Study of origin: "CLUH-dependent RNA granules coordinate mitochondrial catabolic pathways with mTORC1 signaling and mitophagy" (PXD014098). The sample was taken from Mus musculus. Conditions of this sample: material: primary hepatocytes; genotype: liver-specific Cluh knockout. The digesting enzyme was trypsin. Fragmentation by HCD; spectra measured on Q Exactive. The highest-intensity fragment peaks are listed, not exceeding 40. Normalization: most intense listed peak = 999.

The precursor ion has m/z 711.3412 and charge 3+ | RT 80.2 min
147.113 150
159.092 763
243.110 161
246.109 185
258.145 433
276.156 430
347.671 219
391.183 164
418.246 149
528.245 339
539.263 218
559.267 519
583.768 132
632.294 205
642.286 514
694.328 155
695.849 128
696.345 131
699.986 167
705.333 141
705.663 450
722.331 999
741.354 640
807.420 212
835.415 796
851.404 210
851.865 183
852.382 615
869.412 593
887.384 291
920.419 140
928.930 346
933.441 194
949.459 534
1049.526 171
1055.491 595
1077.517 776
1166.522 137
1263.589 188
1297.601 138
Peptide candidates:
- ERC(cam)IYINQWQVNHDEK - 0.99
Modified residues: carbamidomethylation on C3
Molecular formula: C92H138N28O29S
Monoisotopic mass: 2130.9905 Da
Error: +5.3 ppm
Matched intensity: 85%
Backbone bonds with an ion: 12 of 15
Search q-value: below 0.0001
Organism: Mus musculus
Order not shown by the fragments: E1-I4
Interpreted peaks: 147.113 = y1+; 159.092 = immonium W; 243.110 = internal NQ; 258.145 = y2-H2O+; 276.156 = y2+; 391.183 = y3+; 528.245 = y4+; 539.263 = b8++; 559.267 = b4+; 583.768 = y9-NH3++; 642.286 = y5+; 705.333 = parent-H2O+++; 705.663 = parent-NH3+++; 722.331 = b5+; 741.354 = y6+; 807.420 = a6+; 835.415 = b6+; 851.404 = y7-H2O+; 852.382 = y7-NH3+; 869.412 = y7+; 920.419 = b14-NH3++; 928.930 = b14++; 949.459 = b7+; 1049.526 = a8+; 1055.491 = y8+; 1077.517 = b8+; 1166.522 = y9-NH3+; 1263.589 = b9+; 1297.601 = y10+